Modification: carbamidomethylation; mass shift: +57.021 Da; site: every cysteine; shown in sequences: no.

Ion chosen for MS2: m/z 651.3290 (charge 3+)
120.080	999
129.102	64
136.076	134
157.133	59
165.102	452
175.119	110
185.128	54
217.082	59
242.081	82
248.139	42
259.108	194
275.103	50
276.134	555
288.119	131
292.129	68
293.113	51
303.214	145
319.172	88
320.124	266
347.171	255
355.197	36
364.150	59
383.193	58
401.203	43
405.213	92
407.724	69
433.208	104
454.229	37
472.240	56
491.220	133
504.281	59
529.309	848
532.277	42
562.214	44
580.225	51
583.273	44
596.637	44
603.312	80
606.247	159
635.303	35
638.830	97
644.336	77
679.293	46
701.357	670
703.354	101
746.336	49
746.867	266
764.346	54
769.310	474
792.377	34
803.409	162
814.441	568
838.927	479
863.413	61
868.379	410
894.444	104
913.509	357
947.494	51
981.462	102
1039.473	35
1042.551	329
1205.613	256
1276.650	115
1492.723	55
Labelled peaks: 175.119 [y1 +R]; 303.214 [y2 +K]; 529.309 [y4 +PE]; 644.336 [y5 +D]; 701.357 [y6 +G]; 814.441 [y7 +I]; 407.724 [y7++]; 913.509 [y8 +V]; 1042.551 [y9 +E]; 1205.613 [y10 +Y]; 603.312 [y10++]; 1276.650 [y11 +A]; 638.830 [y11++]; 703.354 [y12++ +E]; 1492.723 [y13 +S]; 746.867 [y13++]; 803.409 [y14++ +L]; 838.927 [y15++ +A]; 276.134 [b2 +FQ]; 347.171 [b3 +A]; 1039.473 [b9]; 894.444 [y16-NH3++]; 259.108 [b2-NH3]; 248.139 [a2]; 319.172 [a3]; 157.133 [internal-AL-CO]; 185.128 [internal-AL]; 217.082 [internal-SE]; 275.103 [internal-YE-H2O]; 288.119 [internal-SEA]; 293.113 [internal-YE]; 355.197 [internal-PEK]; 364.150 [internal-EAY]; 383.193 [internal-IGDP]; 401.203 [internal-ALSE]; 120.080 [F immonium]; 136.076 [Y immonium]
Interpretation: FQALSEAYEVIGDPEKR
Confidence: 0.99
Modified residues: none | Mass error: -1.8 ppm | Bonds covered: 14 of 16 | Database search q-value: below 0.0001 | Observed mass: 1950.965 Da

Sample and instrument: Sample source (organism): Prevotella intermedia ATCC 25611 = DSM 20706. Experimental condition: strain: ATCC 25611. Enzyme: trypsin. Instrument: Orbitrap Fusion Lumos.